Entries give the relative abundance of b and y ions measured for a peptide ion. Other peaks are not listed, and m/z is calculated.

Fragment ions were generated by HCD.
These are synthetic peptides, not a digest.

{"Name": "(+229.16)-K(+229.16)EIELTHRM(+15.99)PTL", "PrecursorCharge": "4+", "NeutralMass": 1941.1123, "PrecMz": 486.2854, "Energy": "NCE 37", "mz": [132.102, 233.150, 294.218, 330.202, 358.739, 385.703, 415.281, 437.268, 479.802, 489.301, 492.768, 536.344, 538.313, 557.290, 586.868, 604.346, 633.339, 655.398, 770.398, 958.597], "intensity": [100, 20, 40, 40, 300, 10, 320, 20, 1000, 350, 20, 300, 50, 30, 140, 10, 30, 60, 20, 20], "assignment": ["y1", "y2", "b1^2", "y3", "b2^2", "y6^2", "b3^2", "b7^3", "b4^2", "b8^3", "y8^2", "b5^2", "b9^3", "y9^2", "b6^2", "b11^3", "y5", "b7^2", "y6", "b4"]}

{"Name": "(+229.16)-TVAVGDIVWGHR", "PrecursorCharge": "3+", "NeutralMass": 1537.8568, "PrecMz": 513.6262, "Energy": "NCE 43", "mz": [175.119, 312.178, 331.218, 369.199, 430.286, 501.323, 555.279, 600.392, 654.347, 657.413, 767.431, 772.440, 882.458, 885.524, 939.480], "intensity": [410, 80, 250, 400, 480, 1000, 690, 200, 310, 110, 60, 950, 20, 70, 50], "assignment": ["y1", "y2", "b1", "y3", "b2", "b3", "y4", "b4", "y5", "b5", "y6", "b6", "y7", "b7", "y8"]}

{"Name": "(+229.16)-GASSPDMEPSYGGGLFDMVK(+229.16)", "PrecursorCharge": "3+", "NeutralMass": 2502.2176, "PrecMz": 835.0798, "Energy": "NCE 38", "mz": [120.081, 287.192, 358.229, 376.276, 445.261, 475.344, 532.293, 606.385, 721.412, 744.373, 868.480, 875.413, 1004.456, 1038.586, 1152.628, 1188.540, 1315.692], "intensity": [70, 100, 90, 920, 150, 390, 400, 450, 350, 1000, 400, 410, 970, 100, 230, 80, 90], "assignment": ["Imm-F", "b1", "b2", "y1", "b3", "y2", "b4", "y3", "y4", "b6", "y5", "b7", "b8", "y7", "y9", "b10", "y10"]}

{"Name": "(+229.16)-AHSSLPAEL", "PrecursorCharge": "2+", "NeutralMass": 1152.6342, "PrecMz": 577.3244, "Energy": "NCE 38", "mz": [132.102, 261.145, 301.207, 306.669, 332.182, 363.211, 411.737, 429.234, 438.266, 447.256, 525.298, 542.318, 612.330, 725.414, 822.467, 893.504, 1022.547], "intensity": [100, 70, 140, 400, 40, 350, 190, 290, 180, 130, 190, 50, 1000, 1000, 50, 100, 40], "assignment": ["y1", "y2", "b1", "b4^2", "y3", "b5^2", "b6^2", "y4", "b2", "b7^2", "b3", "y5", "b4", "b5", "b6", "b7", "b8"]}

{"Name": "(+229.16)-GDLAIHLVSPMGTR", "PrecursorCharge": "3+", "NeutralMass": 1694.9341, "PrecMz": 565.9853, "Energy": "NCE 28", "mz": [175.119, 402.219, 418.745, 475.287, 499.266, 515.303, 524.821, 555.808, 561.281, 568.337, 586.340, 647.869, 648.313, 699.424, 747.382, 761.418, 836.483, 860.466, 997.525], "intensity": [20, 60, 1000, 540, 290, 20, 180, 20, 210, 130, 240, 50, 340, 600, 580, 10, 30, 360, 40], "assignment": ["y1", "b2", "b6^2", "b7^2", "y9^2", "b3", "b8^2", "y10^2", "y5", "b9^2", "b4", "y12^2", "y6", "b5", "y7", "b13^2", "b6", "y8", "y9"]}

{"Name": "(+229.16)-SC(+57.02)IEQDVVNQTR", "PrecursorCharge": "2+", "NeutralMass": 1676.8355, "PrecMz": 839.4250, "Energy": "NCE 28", "mz": [175.119, 276.167, 317.202, 404.225, 477.233, 518.268, 590.317, 617.337, 716.405, 719.360, 831.432, 847.418, 959.490, 962.445, 1061.513, 1088.533, 1160.582, 1201.617, 1274.625, 1361.648, 1503.731], "intensity": [290, 80, 200, 50, 200, 130, 230, 130, 1000, 310, 610, 140, 230, 980, 240, 260, 270, 110, 80, 170, 80], "assignment": ["y1", "y2", "b1", "y3", "b2", "y4", "b3", "y5", "y6", "b4", "y7", "b5", "y8", "b6", "b7", "y9", "b8", "y10", "b9", "y11", "b11"]}

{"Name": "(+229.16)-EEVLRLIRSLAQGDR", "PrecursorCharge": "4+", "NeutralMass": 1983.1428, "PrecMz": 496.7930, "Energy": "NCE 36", "mz": [175.119, 290.146, 347.167, 359.213, 413.598, 428.758, 428.921, 442.608, 451.744, 466.616, 475.226, 480.303, 485.300, 488.255, 499.639, 503.982, 508.286, 541.842, 542.653, 546.263, 546.668, 564.828, 565.675, 587.324, 604.018, 659.347, 700.408, 746.379, 755.469], "intensity": [600, 20, 230, 120, 150, 150, 20, 50, 40, 20, 290, 30, 90, 530, 420, 60, 130, 70, 130, 280, 70, 360, 80, 310, 1000, 60, 50, 60, 10], "assignment": ["y1", "y2", "y3", "b1", "b8^3", "b5^2", "y11^3", "b9^3", "y8^2", "y12^3", "y4", "b10^3", "b6^2", "b2", "y13^3", "b11^3", "y9^2", "b7^2", "y14^3", "y5", "b12^3", "y10^2", "b13^3", "b3", "b14^3", "y6", "b4", "y7", "b11^2"]}

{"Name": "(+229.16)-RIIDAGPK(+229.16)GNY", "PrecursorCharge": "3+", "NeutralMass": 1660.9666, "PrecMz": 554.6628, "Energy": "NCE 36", "mz": [182.081, 193.639, 250.181, 296.124, 306.723, 364.237, 386.271, 399.755, 404.232, 428.266, 432.742, 476.793, 499.355, 612.439, 655.421, 683.932, 727.466, 740.954, 798.503, 807.456, 855.525, 864.478, 935.515, 952.578, 1050.542, 1163.626, 1276.710], "intensity": [40, 70, 30, 20, 30, 1000, 80, 40, 20, 130, 20, 30, 20, 30, 70, 50, 280, 80, 60, 160, 140, 130, 340, 30, 40, 20, 10], "assignment": ["y1", "b1^2", "b2^2", "y2", "b3^2", "b4^2", "b1", "b5^2", "y5^2", "b6^2", "y6^2", "b7^2", "b2", "b3", "b8^2", "b9^2", "b4", "b10^2", "b5", "y5", "b6", "y6", "y7", "b7", "y8", "y9", "y10"]}

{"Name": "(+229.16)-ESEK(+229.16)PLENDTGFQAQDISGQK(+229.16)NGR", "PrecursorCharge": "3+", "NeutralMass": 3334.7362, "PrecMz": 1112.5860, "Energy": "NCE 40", "mz": [175.119, 232.140, 346.183, 359.213, 446.245, 466.776, 544.822, 571.845, 575.287, 636.366, 693.387, 701.884, 750.901, 801.425, 829.935, 888.521, 918.482, 932.545, 967.499, 975.553, 1029.598, 1088.637, 1203.664, 1331.723, 1402.760], "intensity": [210, 170, 160, 550, 180, 280, 880, 180, 500, 260, 160, 180, 860, 220, 340, 200, 230, 760, 340, 520, 160, 1000, 260, 260, 360], "assignment": ["y1", "y2", "y3", "b1", "b2", "b4^2", "y8^2", "b6^2", "b3", "b7^2", "b8^2", "y11^2", "b9^2", "b10^2", "b11^2", "y6", "y15^2", "b4", "b13^2", "y7", "b5", "y8", "y9", "y10", "y11"]}